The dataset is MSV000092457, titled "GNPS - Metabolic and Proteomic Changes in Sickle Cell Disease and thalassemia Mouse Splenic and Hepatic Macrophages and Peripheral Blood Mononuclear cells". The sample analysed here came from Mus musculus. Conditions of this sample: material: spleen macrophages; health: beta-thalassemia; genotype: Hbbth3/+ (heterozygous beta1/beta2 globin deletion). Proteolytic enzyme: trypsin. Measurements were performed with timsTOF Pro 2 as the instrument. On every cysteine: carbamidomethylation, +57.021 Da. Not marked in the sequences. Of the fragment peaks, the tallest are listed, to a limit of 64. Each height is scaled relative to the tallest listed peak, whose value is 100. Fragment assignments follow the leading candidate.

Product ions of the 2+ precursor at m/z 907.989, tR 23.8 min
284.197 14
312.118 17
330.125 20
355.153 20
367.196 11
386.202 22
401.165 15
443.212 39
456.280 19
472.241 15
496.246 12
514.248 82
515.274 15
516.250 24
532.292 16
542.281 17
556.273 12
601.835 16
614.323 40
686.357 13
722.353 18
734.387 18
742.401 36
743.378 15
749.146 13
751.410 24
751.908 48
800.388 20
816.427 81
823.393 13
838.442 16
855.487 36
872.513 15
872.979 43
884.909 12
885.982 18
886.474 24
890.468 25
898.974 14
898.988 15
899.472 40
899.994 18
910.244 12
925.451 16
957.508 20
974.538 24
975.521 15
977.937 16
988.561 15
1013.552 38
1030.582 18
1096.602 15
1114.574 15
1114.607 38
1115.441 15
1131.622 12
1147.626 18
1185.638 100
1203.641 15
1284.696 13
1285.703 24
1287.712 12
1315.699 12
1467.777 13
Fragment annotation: 532.292 y(4), 872.513 y(7), 1030.582 y(9), 1131.622 y(10), 601.835 y(11)^2, 751.410 y(14)^2, 443.212 b(4), 514.248 b(5), 515.274 y(4)-NH3, 742.401 y(6)-NH3, 855.487 y(7)-NH3, 1013.552 y(9)-NH3, 1114.607 y(10)-NH3, 1185.638 y(11)-NH3, 1284.696 y(12)-NH3, 496.246 b(5)-H2O, 925.451 b(10)-H2O, 898.988 prec-H2O^2, 899.472 prec-NH3^2, 386.202 internal-GTLN
Proposed peptides:
1. ALEEAVATGTLNLSNRR (99%)
Formula: C75H131N25O27; Explained intensity: 41%; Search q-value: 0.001; Observed mass: 1813.963 Da; Stretches of unproven order: A1-E3, G9-T10, L11-L13, S14-R17